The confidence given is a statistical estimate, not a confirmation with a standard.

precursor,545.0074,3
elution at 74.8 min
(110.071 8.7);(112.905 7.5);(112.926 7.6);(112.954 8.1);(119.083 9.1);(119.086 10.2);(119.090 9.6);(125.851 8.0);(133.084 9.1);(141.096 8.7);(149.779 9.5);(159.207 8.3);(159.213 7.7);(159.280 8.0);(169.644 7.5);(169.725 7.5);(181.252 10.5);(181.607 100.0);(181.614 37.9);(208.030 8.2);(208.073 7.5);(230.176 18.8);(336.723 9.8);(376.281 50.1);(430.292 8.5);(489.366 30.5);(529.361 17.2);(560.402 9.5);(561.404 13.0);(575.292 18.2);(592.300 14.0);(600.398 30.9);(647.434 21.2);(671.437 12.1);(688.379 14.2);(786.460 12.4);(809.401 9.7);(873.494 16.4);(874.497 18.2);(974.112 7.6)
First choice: (tmt)-LSVAADSLSAIK(tmt), 0.99
Chemical formula: C67[13C]8H131N15[15N]2O22 | Calculated monoisotopic mass: 1631.9864 Da | Precursor mass error: +8.6 ppm | Explained intensity: 36% | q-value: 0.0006 | Organism: Escherichia coli | Neutral mass: 1632.000 Da | Specificity: one end was not made by the enzyme | Residues the ladder does not order: L1-S2
Fragment matches:
y1: 376.281
y2: 489.366
y3: 560.402
y4: 647.434
b2: 430.292
b3: 529.361
b4: 600.398
b5: 671.437
b6: 786.460
b7: 873.494
b7 13C: 874.497

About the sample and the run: Species of origin: Escherichia coli. Sample conditions: strain: DH5-alpha; material: cell lysate digest; medium: LB broth. Cleaved with trypsin. Data were collected with HCD fragmentation on Orbitrap Fusion.